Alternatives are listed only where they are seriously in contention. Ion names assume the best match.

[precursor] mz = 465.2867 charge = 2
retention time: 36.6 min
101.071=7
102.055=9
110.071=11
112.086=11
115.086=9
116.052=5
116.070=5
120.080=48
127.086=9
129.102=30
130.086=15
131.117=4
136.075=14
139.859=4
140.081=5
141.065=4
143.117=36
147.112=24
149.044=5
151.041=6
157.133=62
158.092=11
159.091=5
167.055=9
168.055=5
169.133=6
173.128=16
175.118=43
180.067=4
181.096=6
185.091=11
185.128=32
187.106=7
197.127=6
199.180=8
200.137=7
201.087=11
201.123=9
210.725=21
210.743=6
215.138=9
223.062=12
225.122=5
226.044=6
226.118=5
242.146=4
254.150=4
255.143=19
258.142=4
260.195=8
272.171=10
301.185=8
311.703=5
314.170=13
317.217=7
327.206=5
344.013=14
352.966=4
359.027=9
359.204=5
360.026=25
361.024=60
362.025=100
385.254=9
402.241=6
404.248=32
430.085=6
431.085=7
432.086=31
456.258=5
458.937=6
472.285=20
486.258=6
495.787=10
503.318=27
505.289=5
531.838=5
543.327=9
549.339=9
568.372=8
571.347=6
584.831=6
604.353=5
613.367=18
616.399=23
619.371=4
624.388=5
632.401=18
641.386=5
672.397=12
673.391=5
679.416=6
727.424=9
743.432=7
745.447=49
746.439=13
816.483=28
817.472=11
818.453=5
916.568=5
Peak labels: y1+ +K at 147.112, y3+ +KE at 404.248, y4+ +V at 503.318, y5+ +L at 616.399, y6+ +E at 745.447, y7+ +A at 816.483, b2+ +IA at 185.128, b3+ +E at 314.170, y1-H2O+ at 129.102, y1-NH3+ at 130.086, y2-H2O+ at 258.142, y6-H2O+ at 727.424, a2+ at 157.133, Imm-E at 102.055
Peptide call: IAELVKEK
Certainty: moderate, 70%
Other contenders: LAEIVSGLK, very low, 20%
Precursor neutral mass: 928.559 Da

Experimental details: The protease here was trypsin. Run on Q Exactive HF-X.